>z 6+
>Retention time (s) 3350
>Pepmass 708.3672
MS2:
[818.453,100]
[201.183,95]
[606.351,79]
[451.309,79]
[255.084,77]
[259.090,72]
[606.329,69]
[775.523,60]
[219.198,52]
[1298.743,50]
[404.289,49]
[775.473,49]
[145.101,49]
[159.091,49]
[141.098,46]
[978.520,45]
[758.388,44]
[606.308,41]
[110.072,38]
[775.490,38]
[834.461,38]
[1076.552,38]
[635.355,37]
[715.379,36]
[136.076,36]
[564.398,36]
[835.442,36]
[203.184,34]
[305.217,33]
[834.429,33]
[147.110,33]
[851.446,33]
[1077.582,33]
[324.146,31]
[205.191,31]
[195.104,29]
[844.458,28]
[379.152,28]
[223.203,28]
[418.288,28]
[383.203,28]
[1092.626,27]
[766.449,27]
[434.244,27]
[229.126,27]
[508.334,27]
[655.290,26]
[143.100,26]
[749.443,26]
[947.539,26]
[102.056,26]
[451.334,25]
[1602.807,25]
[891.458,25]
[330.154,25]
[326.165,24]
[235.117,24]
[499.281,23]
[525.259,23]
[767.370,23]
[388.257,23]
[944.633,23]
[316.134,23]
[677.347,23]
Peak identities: {"y1 +K[+304.2054]": 451.31, "y2 +L": 564.40, "y4 +PN": 775.49, "y4++": 388.26, "y7++ +LWH": 606.35, "y8 +S": 1298.74, "b1 +[+304.2054]-V": 404.29, "b3 +SD": 606.33, "b5 +VE": 834.46, "b6 +L": 947.54, "b7 +E": 1076.55, "immonium H": 110.07, "immonium W": 159.09}
Likeliest peptide: [+304.2054]-VSDVELEFLTESDK[+304.2054]IDDEAAMSLWHPNLK[+304.2054] via the M+1 peak (confidence 0.30)

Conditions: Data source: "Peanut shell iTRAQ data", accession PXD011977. Biological source: Arachis hypogaea. Sample conditions: run type: fraction series; material: shell; extract: high-pH reversed-phase peptide fraction; itraq channels: mixed treatment conditions. Enzymatic digestion was performed using trypsin. Spectrometer: TripleTOF 5600.